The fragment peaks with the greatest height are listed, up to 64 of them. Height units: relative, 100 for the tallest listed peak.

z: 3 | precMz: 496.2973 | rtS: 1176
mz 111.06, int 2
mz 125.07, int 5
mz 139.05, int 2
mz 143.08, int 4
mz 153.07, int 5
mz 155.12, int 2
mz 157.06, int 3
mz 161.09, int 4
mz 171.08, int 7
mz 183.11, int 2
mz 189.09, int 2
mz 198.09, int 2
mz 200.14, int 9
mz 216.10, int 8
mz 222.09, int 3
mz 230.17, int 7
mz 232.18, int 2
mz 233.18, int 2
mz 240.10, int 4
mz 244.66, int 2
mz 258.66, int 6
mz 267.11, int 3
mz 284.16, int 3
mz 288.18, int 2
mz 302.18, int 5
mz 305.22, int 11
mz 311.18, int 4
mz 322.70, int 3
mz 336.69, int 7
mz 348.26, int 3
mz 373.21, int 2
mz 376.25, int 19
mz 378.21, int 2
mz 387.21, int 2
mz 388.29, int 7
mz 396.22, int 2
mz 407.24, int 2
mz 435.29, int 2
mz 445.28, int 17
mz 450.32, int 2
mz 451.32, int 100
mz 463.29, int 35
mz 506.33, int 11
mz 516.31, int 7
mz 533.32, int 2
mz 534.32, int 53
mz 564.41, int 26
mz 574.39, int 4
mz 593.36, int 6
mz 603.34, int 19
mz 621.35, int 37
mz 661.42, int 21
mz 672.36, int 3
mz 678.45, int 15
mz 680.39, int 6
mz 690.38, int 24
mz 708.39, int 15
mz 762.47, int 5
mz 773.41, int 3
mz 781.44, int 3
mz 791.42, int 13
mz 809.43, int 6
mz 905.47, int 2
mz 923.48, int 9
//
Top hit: [+304.2071]-ASASSTNLK[+304.2071]
ID confidence: 0.99
Mods: a TMTpro tag on the N-terminus and a TMTpro tag on K9; Formula: C51[13C]14H113N13[15N]4O21; Monoisotopic mass: 1485.8648 Da; Explained intensity: 80%; Source protein: Citrate synthase, mitochondrial (CS, O75390); Location: 26-34; Organism: Homo sapiens; Precursor neutral mass: 1485.870 Da; Peptide ends: one end was not made by the enzyme; Order not shown by the fragments: none
Identified fragments: y1 (451.32), b3 (534.32), b4 (621.35), b2 (463.29), y2 (564.41), b5-H2O (690.38), y3-NH3 (661.42), b4-H2O (603.34), b1 (376.25), b2-H2O (445.28), b5 (708.39), y3 (678.45), b6-H2O (791.42), a3 (506.33), tag ion (305.22), b7 (923.48), int(TN) (216.10), b3-H2O (516.31), int(ST-H2O) (171.08), b6 (809.43), a4 (593.36), a5 (680.39), y4-NH3 (762.47), int(ST-CO) (161.09), a1 (348.26), a6 (781.44), a2 (435.29), int(ST) (189.09), int(TN-H2O) (198.09), b7-H2O (905.47)

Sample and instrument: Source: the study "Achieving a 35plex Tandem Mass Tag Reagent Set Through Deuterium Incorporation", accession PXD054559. The sample derives from Homo sapiens. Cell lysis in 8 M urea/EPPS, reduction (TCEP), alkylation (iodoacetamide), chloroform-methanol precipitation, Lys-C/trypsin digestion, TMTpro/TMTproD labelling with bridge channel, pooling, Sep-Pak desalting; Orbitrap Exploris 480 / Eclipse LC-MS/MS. Protease for the digest: trypsin. The spectra were recorded with HCD fragmentation.